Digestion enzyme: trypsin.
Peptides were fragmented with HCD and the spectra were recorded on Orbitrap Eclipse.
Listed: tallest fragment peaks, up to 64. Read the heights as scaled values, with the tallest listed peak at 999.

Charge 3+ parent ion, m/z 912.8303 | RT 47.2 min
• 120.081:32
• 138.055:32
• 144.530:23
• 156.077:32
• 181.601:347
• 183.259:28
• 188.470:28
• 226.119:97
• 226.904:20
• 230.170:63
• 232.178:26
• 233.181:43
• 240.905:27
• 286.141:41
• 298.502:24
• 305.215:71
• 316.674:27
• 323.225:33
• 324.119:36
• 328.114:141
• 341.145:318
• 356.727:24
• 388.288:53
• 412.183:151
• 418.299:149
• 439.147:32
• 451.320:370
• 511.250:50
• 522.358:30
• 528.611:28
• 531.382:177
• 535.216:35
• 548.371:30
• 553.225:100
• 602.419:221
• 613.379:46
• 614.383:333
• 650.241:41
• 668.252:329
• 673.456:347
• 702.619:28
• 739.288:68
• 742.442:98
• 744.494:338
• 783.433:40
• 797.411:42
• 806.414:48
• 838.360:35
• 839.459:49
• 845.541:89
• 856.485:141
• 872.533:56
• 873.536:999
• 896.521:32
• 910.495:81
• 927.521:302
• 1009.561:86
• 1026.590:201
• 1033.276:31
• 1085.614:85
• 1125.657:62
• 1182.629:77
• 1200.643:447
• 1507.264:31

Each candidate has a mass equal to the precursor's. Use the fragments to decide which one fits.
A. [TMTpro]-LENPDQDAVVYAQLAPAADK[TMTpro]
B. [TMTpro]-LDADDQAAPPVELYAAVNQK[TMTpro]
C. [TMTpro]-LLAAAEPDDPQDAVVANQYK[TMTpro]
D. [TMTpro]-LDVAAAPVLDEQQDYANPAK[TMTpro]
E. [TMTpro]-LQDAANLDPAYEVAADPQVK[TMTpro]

C
b and y ions matched in the spectrum: 2 for A, 3 for B, 15 for C, 3 for D and 3 for E.

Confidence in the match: very high
Fragment matches: internal PQ (226.119); internal DAV (286.141); whole tag (305.215); internal PDD (328.114); internal DPQ (341.145); internal PQDA (412.183); b1 (418.299); y1 (451.320); internal PQDAV (511.250); b2 (531.382); internal PDDPQ (553.225); b3 (602.419); y2 (614.383); internal PDDPQD (668.252); b4 (673.456); y3 (742.442); b5 (744.494); y4-17 (839.459); a6 (845.541); y4 (856.485); b6 (873.536); y5-17 (910.495); y5 (927.521); y6-17 (1009.561); y6 (1026.590); b8 (1085.614); y7 (1125.657); b9-18 (1182.629); b9 (1200.643)